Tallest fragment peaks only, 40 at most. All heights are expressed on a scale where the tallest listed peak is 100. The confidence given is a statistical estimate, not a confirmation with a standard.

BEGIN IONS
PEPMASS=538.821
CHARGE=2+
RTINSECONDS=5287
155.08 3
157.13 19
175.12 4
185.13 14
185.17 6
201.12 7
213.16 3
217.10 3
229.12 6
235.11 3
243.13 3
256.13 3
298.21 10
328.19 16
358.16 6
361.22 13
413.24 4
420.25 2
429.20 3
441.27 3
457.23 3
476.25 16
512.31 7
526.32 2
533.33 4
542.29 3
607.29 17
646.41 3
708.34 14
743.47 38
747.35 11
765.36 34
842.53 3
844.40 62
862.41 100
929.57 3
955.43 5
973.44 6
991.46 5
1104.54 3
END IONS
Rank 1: FSVPLLSSVK
Conf.: 90%
Other possibilities: none found
Modified residues: none
Chemical formula: C51H85N11O14
Calculated monoisotopic mass: 1075.6277 Da
Intensity explained: 13%
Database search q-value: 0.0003
Source protein: Hcy-binding domain-containing protein (g.17143, A0A1B6GB51)
Observed mass: 1075.627 Da
Peak annotations: 217.10 b2-H2O; 235.11 b2; 420.25 y4; 533.33 y5; 646.41 y6; 743.47 y7; 842.53 y8; 929.57 y9
Another precursor seems to contribute: AILVDLEPGTMDSVR [z=3] - 175.12 y1; 185.13 b2; 298.21 b3; 361.22 y3; 476.25 y4; 512.31 b5; 607.29 y5; 708.34 y6; 765.36 y7; 862.41 y8; 991.46 y9; 1104.54 y10

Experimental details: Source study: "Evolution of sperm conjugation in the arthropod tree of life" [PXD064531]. Experimental condition: organism: Cuerna striata; material: spermatostyles (pooled from several males); extract: SDS-PAGE gel slice, in-gel tryptic digest; fraction: gel slice 4. Digestion: trypsin. Instrument of acquisition: Orbitrap Fusion Lumos.